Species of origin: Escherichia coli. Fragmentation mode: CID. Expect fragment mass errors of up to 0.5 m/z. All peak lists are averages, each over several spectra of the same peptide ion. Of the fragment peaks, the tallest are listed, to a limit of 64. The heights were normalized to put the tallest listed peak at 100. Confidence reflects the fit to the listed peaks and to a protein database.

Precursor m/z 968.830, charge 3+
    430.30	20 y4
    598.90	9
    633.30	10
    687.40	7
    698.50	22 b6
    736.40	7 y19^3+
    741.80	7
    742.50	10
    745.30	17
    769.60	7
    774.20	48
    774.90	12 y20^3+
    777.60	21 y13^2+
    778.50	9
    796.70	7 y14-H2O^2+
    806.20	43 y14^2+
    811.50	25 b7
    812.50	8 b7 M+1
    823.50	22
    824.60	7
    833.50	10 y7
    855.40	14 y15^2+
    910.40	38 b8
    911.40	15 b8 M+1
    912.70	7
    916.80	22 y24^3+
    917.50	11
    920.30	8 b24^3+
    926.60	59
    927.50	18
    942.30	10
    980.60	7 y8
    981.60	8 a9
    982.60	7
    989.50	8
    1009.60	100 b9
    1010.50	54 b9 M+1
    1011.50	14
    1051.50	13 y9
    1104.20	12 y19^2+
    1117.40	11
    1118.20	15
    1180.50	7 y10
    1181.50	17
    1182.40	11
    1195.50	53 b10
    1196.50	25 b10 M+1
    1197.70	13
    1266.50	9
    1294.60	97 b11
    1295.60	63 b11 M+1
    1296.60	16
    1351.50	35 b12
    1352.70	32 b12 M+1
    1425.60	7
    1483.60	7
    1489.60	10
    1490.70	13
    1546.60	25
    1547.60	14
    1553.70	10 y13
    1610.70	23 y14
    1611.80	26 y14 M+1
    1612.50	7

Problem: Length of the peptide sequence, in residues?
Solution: It contains 25 residues.

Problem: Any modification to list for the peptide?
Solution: Yes, as follows: oxidation on M15 and oxidation on M19.

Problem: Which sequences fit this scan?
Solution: RLQNADLVVWVGPEM(+15.99)EAFM(+15.99)QKPVSK - confident, 99%